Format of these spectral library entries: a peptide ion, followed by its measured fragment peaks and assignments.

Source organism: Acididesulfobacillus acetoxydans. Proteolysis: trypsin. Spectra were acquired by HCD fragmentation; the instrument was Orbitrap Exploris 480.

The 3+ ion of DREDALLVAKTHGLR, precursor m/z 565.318
[110.073]=1948 <immonium H>,[120.082]=2195,[129.103]=10000,[136.077]=1724
[143.119]=1207,[171.115]=2688,[175.121]=4464 <y1>,[197.131]=1438
[199.111]=1486,[201.090]=1585 <b3++>,[217.086]=1233,[245.129]=4261
[273.128]=3237,[298.144]=1657,[387.195]=1549,[391.740]=1710 <y7++>
[423.221]=2497,[441.278]=1877 <y8++>,[442.266]=1533,[465.765]=1675
[482.292]=2844 <y4>,[516.297]=1137,[526.982]=1903 <y14+++>,[550.246]=1151
[556.360]=3349,[558.969]=1495,[559.314]=2441 <parent-H2O+++>,[563.146]=1734
[583.337]=5067 <y5>,[587.253]=2280 <b5>,[589.355]=1218,[606.844]=1105 <b11++>
[636.315]=1425,[639.870]=2075,[640.856]=1647,[643.346]=4008
[649.309]=1362,[672.374]=1723,[673.394]=1399,[688.379]=1289
[689.407]=1896,[693.881]=1835,[700.332]=5119 <b6>,[701.349]=1637
[711.437]=3094 <y6>,[725.894]=1550,[745.410]=2333,[746.932]=1191
[748.376]=1213,[782.461]=7354 <y7>,[786.467]=1429,[802.443]=2665
[813.414]=7611 <b7>,[814.430]=2757,[845.418]=4213,[846.438]=1303
[858.475]=4149,[881.545]=2060 <y8>,[884.490]=2097 <a8>,[912.508]=2394 <b8>
[930.536]=1760,[954.609]=1215,[983.542]=1517 <b9>,[1031.533]=2388
Conf.: 0.99